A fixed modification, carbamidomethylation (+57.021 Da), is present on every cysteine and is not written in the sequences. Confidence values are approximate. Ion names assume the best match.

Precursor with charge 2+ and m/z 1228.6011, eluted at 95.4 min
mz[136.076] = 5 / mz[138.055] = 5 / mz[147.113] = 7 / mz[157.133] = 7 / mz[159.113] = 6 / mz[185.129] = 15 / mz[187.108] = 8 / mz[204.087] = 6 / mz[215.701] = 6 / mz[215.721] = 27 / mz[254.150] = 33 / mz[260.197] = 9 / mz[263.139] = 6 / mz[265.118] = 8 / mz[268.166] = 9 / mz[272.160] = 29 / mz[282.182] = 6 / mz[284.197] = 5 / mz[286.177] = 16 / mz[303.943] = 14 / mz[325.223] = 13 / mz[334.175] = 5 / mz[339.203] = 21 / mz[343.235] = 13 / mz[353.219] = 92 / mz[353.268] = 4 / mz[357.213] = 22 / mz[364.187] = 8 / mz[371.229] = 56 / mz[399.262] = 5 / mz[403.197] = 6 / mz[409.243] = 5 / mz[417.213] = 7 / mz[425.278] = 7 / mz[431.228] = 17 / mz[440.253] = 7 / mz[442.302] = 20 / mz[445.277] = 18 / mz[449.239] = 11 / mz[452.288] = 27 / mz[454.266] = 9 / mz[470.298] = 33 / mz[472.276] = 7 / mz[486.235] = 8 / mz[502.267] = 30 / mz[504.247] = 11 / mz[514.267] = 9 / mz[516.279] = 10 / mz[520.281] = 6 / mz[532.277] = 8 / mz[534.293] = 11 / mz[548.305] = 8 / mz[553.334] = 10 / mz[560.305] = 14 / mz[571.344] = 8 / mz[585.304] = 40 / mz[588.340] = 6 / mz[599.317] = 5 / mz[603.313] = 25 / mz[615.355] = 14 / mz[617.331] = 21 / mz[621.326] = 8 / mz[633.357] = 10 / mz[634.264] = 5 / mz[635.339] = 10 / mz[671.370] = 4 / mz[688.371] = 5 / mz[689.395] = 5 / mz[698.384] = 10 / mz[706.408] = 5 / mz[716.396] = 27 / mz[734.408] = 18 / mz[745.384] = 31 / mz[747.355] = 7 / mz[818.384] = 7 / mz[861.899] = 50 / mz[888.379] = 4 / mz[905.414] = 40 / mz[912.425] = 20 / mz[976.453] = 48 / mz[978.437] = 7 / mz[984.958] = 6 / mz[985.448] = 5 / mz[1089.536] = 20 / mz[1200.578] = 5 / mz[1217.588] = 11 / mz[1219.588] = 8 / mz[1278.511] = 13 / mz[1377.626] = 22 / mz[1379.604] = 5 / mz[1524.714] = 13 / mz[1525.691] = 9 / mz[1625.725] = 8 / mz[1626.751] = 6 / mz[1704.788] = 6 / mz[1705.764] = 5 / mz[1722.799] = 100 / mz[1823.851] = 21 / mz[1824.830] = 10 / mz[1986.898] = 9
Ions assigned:
y15: 1722.799
b4-H2O: 353.219
b4: 371.229
y15(2+): 861.899
y9: 976.453
y8: 905.414
b3-H2O: 254.150
b5: 470.298
y7: 745.384
b3: 272.160
b7-H2O: 716.396
b5-H2O: 452.288
y12: 1377.626
y16: 1823.851
y16(2+): 912.425
y10: 1089.536
a5: 442.302
y4: 445.277
b7: 734.408
int. SVV: 286.177
b2: 185.129
y5: 560.305
b6-H2O: 615.355
a4: 343.235
int. SVVY: 449.239
y11: 1217.588
b6: 633.357
int. SVV-H2O: 268.166
y17: 1986.898
y2: 260.197
parent-H2O(2+): 1219.588
int. VYT: 364.187
int. YT: 265.118
int. SV: 187.108
a2: 157.133
y1: 147.113
int. VY: 263.139
y17-H2O(2+): 984.958
y15-H2O: 1704.788
int. SV-CO: 159.113
int. PTFCQ: 634.264
y15-NH3: 1705.764
y17-NH3(2+): 985.448
imm Y: 136.076
y11-NH3: 1200.578
int. LSVV: 399.262
Matches:
1) ALSVVYTPTFCQLACGQDGQLK, probability 99%
Modified residues: only the fixed ones
Calculated monoisotopic mass: 2455.1876 Da
Matched intensity: 63%
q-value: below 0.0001
From protein: Ribonucleoprotein PTB-binding 1 (Raver1, Q9CW46)
Protein positions: 241-262
Taxon: Mus musculus
Observed mass: 2455.188 Da
Stretches of unproven order: A1-L2, P8-F10, G16-Q17, G19-Q20

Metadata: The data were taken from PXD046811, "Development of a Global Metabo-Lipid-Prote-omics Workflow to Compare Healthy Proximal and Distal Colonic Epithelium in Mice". The sample derives from Mus musculus. Recorded for this sample: genotype: wild type; health: healthy. Peptides were generated by digestion with trypsin. Recorded with HCD fragmentation (instrument: Q Exactive HF-X).